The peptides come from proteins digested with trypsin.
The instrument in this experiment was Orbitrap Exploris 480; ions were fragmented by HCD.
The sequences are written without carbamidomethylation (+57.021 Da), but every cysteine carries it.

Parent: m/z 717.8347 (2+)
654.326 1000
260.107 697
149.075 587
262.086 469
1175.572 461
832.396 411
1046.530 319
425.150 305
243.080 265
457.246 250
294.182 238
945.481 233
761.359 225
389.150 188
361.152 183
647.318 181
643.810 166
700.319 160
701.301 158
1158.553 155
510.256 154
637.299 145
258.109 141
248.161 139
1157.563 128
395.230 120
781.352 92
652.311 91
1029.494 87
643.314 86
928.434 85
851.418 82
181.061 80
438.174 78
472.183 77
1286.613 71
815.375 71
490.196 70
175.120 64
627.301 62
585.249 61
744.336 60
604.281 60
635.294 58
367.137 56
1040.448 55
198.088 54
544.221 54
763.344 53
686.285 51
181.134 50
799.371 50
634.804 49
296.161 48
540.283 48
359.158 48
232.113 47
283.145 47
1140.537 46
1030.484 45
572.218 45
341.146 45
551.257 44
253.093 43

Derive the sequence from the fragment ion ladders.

A neutral mass of 1433.655 Da follows from the precursor at m/z 717.8347 with charge 2+.

We read the y series from the C-terminus, starting from water plus a proton (19.018):
y2 248.161: +229.143 = a gap, perhaps K + T
y3 395.230: +147.069 = F
y4 510.256: +115.026 = D
y5 647.318: +137.062 = H
y6 761.359: +114.041 = N
y7 832.396: +71.037 = A
y8 945.481: +113.085 = L/I
y9 1046.530: +101.049 = T
y10 1175.572: +129.042 = E
Remainder from the last y ion to MH+: 259.09 = a gap, perhaps C(+57.02) + V, or M + Q

From a start of one proton (1.007), the b ions read from the N-terminal end:
b2 260.107: +259.100 = a gap, perhaps C(+57.02) + V, or M + Q
b3 389.150: +129.043 = E
b4 490.196: +101.046 = T
b? 1040.448: +550.252 = a gap, left open
Remainder from the last b ion to MH+ minus water: 376.20 = a gap, left open

What the steps support is <gap 259.100>ETLANHDF<gap 229.143>; they leave the rest open. L stands for leucine or isoleucine, which have the same mass.

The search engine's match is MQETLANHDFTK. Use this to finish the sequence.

- MQ: calculated 259.099, observed 259.100
- TK: calculated 229.143, observed 229.143
The whole peptide comes to 1433.661 Da, against 1433.655 measured.

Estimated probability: 90%
Labelled peaks: 248.161 y2; 395.230 y3; 510.256 y4; 647.318 y5; 761.359 y6; 832.396 y7; 945.481 y8; 1046.530 y9; 1175.572 y10; 260.107 b2; 389.150 b3; 490.196 b4; 1040.448 b9; 744.336 y6-NH3; 815.375 y7-NH3; 1029.494 y9-NH3; 1157.563 y10-H2O; 1158.553 y10-NH3; 1286.613 y11-NH3; 643.314 y11-H2O++; 643.810 y11-NH3++; 243.080 b2-NH3; 472.183 b4-H2O; 232.113 a2; 361.152 a3; 253.093 internal HD; 258.109 internal QE; 341.146 internal QET-H2O; 359.158 internal QET; 367.137 internal NHD; 438.174 internal ANHD